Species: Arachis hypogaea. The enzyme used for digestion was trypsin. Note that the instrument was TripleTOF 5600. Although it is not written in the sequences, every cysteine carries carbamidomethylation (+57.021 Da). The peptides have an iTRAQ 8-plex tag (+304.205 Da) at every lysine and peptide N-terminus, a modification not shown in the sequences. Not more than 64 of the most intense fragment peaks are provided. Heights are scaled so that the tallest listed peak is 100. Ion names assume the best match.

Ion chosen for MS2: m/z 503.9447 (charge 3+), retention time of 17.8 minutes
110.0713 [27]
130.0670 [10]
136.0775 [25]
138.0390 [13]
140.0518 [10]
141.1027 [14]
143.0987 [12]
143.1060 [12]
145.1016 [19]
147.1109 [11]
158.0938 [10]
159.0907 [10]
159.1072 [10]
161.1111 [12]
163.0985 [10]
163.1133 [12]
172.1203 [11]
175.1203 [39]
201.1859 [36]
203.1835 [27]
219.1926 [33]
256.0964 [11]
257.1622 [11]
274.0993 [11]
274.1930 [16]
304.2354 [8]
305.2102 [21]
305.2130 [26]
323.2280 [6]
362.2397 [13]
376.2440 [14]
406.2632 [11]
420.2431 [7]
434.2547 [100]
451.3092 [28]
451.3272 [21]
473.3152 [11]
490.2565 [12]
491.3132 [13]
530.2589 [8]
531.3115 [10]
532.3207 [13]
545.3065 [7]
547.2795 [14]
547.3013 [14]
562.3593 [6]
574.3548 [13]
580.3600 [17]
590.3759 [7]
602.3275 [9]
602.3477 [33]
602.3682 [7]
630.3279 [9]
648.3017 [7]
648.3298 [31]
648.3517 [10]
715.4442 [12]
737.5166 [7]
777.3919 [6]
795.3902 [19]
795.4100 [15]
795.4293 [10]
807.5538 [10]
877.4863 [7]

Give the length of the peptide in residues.
Length: 11 residues.

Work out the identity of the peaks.
| m/z | ion |
|---|---|
| 175.1203 | y1 +R |
| 490.2565 | y4 +SEV |
| 547.2795 | y5 +G |
| 648.3298 | y6 +T |
| 795.3902 | y7 +F |
| 434.2547 | b1 +E |
| 531.3115 | b2 +P |
| 602.3477 | b3 +A |
| 158.0938 | y1-NH3 |
| 257.1622 | y2-NH3 |
| 530.2589 | y5-NH3 |
| 630.3279 | y6-H2O |
| 777.3919 | y7-H2O |
| 406.2632 | a1 |
| 574.3548 | a3 |
| 305.2130 | intact tag |

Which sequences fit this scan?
{"EPAIFTGSEVR": "99%"}

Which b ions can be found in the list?
b1, b2 and b3.

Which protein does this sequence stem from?
mitochondrial processing peptidase (Ahy_A07g036377, A0A445CG04), residues 316 to 326 (other genes whose proteins hold it: 1).

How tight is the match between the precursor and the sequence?
Compared with the calculated m/z (503.9453), the error amounts to -1.3 ppm.

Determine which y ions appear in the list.
y1, y4, y5, y6 and y7.